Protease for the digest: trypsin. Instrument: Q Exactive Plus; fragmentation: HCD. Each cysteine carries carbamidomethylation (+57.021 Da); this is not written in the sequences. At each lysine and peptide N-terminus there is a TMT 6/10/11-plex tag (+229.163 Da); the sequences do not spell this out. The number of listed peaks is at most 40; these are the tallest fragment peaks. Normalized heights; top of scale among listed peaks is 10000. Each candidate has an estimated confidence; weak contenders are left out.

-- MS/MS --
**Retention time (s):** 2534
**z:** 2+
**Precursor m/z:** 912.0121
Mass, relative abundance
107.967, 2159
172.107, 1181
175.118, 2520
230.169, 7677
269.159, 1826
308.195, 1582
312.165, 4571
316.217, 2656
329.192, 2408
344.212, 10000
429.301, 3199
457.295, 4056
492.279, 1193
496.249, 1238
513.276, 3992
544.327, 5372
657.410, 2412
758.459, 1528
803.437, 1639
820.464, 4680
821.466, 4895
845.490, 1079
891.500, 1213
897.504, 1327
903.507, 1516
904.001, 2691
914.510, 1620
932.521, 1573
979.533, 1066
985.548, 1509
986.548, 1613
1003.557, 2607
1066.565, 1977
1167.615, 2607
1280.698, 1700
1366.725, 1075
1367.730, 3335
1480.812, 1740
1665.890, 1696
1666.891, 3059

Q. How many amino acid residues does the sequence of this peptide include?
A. A total of 16 residues.

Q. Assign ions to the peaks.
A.
175.118	y(1) +R
329.192	y(3) +PG
513.276	y(5) +PS
820.464	y(8) +PPL
891.500	y(9) +A
1366.725	y(14)
344.212	b(1) +N
457.295	b(2) +L
544.327	b(3) +S
657.410	b(4) +L
758.459	b(5) +T
845.490	b(6) +S
932.521	b(7) +S
1003.557	b(8) +A
312.165	y(3)-NH3
496.249	y(5)-NH3
803.437	y(8)-NH3
914.510	b(7)-H2O
985.548	b(8)-H2O
316.217	a(1)
429.301	a(2)
308.195	internal-PPL
492.279	internal-PPLPS
230.169	cleaved tag
821.466	y(8) isotope
986.548	b(8)-H2O isotope

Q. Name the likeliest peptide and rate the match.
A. NLSLTSSAPPLPSPGR - near certain

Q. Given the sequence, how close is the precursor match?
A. With a calculated m/z of 912.0149, the error comes to -3.0 ppm.

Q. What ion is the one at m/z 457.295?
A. The peak at m/z 457.295 is assigned to b(2), which represents the first 2 residues (NL), charge 1+.

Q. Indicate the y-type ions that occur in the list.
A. y1, y3, y5, y8, y9 and y14.

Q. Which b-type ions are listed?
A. b1, b2, b3, b4, b5, b6, b7 and b8.